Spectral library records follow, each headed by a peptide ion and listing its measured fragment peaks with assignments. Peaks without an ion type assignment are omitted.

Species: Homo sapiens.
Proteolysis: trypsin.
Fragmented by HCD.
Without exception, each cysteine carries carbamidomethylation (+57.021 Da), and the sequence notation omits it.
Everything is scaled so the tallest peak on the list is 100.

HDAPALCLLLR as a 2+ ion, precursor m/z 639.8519
110.071 100 imm H
141.102 1 int. AP-CO
157.133 10 int. AL-CO
158.092 2 y(1)-NH3+
169.096 2 int. AP
175.118 16 y(1)+
185.128 8 int. AL
199.180 9 int. LL-CO
225.098 3 a(2)+
227.175 3 int. LL
235.082 4 b(2)-H2O+
240.133 2 int. APA
253.092 94 b(2)+
274.121 2 int. LC
288.202 2 y(2)+
296.135 2 a(3)+
306.119 39 b(3)-H2O+
324.129 30 b(3)+
401.287 2 y(3)+
478.290 2 y(8)++
492.220 1 b(5)+
514.370 1 y(4)+
587.293 3 b(6)-H2O+
630.846 5 p-H2O++
674.404 3 y(5)+
787.483 1 y(6)+
858.520 4 y(7)+
938.542 2 y(8)-NH3+
955.572 54 y(8)+
1026.610 38 y(9)+
1141.637 26 y(10)+
ID confidence: 0.99

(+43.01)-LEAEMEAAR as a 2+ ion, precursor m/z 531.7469
129.102 79 a(1)+
157.097 54 b(1)+
175.119 36 y(1)+
246.155 5 y(2)+
286.139 28 b(2)+
300.165 4 y(3)-NH3+
312.119 4 int. EAE-H2O
317.192 21 y(3)+
330.128 4 int. EAE
332.126 5 int. AEM
357.176 14 b(3)+
446.235 21 y(4)+
486.220 4 b(4)+
577.275 57 y(5)+
688.301 7 y(6)-H2O+
706.316 47 y(6)+
777.354 100 y(7)+
906.394 48 y(8)+
ID confidence: 0.99

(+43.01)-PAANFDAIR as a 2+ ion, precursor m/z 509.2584
120.081 25 imm F
141.065 91 b(1)+
158.092 14 y(1)-NH3+
175.119 75 y(1)+
184.108 20 a(2)+
212.102 100 b(2)+
255.145 7 a(3)+
271.176 5 y(2)-NH3+
283.139 17 b(3)+
288.202 14 y(2)+
342.213 10 y(3)-NH3+
359.239 78 y(3)+
448.181 6 int. ANFD
474.267 22 y(4)+
621.334 35 y(5)+
718.352 14 y(6)-NH3+
735.376 81 y(6)+
789.381 16 y(7)-NH3+
806.413 90 y(7)+
877.453 69 y(8)+
ID confidence: 0.99

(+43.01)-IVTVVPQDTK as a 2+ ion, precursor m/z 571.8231
129.102 44 a(1)+
130.086 5 y(1)-NH3+
147.113 10 y(1)+
157.097 46 b(1)+
171.149 9 int. VV-CO
173.128 9 int. VT-CO
183.113 5 int. VT-H2O
197.129 4 int. VP
199.144 8 int. VV
201.123 20 int. VT
226.118 7 int. PQ
248.160 8 y(2)+
256.165 20 b(2)+
282.179 5 int. VTV-H2O
286.139 4 y(5)-NH3++
296.197 6 int. VVP
300.191 3 int. VTV
339.202 42 b(3)-H2O+
341.145 17 int. PQD
357.214 9 b(3)+
363.186 10 y(3)+
438.270 16 b(4)-H2O+
440.213 4 int. VPQD
442.191 5 int. PQDT
474.222 2 y(4)-NH3+
484.771 3 y(9)-H2O++
491.246 3 y(4)+
588.298 100 y(5)+
669.359 5 y(6)-H2O+
687.367 46 y(6)+
786.436 15 y(7)+
869.466 4 y(8)-H2O+
887.481 31 y(8)+
986.553 9 y(9)+
ID confidence: 0.99

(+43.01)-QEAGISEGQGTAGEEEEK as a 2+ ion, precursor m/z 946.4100
129.102 3 y(1)-H2O+
130.087 1 y(1)-NH3+
144.077 5 a(1)+
147.112 5 y(1)+
172.071 34 b(1)+
187.070 2 int. EG
258.108 10 int. EAG
258.144 10 y(2)-H2O+
276.154 3 y(2)+
283.101 2 b(2)-H2O+
284.087 14 b(2)-NH3+
301.113 45 b(2)+
355.123 20 b(3)-NH3+
372.150 38 b(3)+
387.185 11 y(3)-H2O+
405.199 4 y(3)+
412.143 21 b(4)-NH3+
429.172 100 b(4)+
514.257 4 a(5)+
516.226 5 y(4)-H2O+
534.240 12 y(4)+
542.255 11 b(5)+
663.283 3 y(5)+
720.301 32 y(6)+
791.334 21 y(7)+
949.409 47 y(9)+
1116.485 8 y(11)-H2O+
1134.487 49 y(11)+
1263.526 26 y(12)+
1332.556 10 y(13)-H2O+
1350.561 80 y(13)+
1520.664 20 y(15)+
ID confidence: 0.99

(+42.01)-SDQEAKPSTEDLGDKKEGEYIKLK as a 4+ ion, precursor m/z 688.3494
101.071 4 imm Q
102.055 9 a(1)+
129.102 100 y(1)-H2O+
130.050 6 b(1)+
130.086 7 y(1)-NH3+
136.076 16 imm Y
147.113 11 y(1)+
227.066 19 b(2)-H2O+
242.186 6 y(2)-H2O+
245.074 3 b(2)+
260.196 11 y(2)+
355.124 4 b(3)-H2O+
356.107 5 b(3)-NH3+
370.282 2 y(3)-H2O+
373.134 10 b(3)+
388.291 7 y(3)+
415.184 3 int. PSTE
484.161 2 b(4)-H2O+
501.377 2 y(4)+
502.176 8 b(4)+
507.628 3 y(13)+++
530.208 10 int. PSTED
554.327 3 y(9)++
573.211 2 b(5)+
618.373 7 y(10)++
664.438 3 y(5)+
684.024 3 y(18)+++
684.361 5 y(18)+++ 13C
704.395 11 y(12)++
760.938 6 y(13)++
780.362 3 b(7)-H2O+
818.452 6 y(14)++
850.506 5 y(7)+
882.969 2 y(15)++
933.506 2 y(16)++
961.523 3 y(8)-H2O+
969.413 3 b(9)-NH3+
977.015 3 y(17)++
979.545 7 y(8)+
1016.533 3 y(18)-H2O++
1017.032 4 y(18)-NH3++
1025.542 14 y(18)++
1107.644 4 y(9)+
1230.507 2 b(11)+
ID confidence: 0.99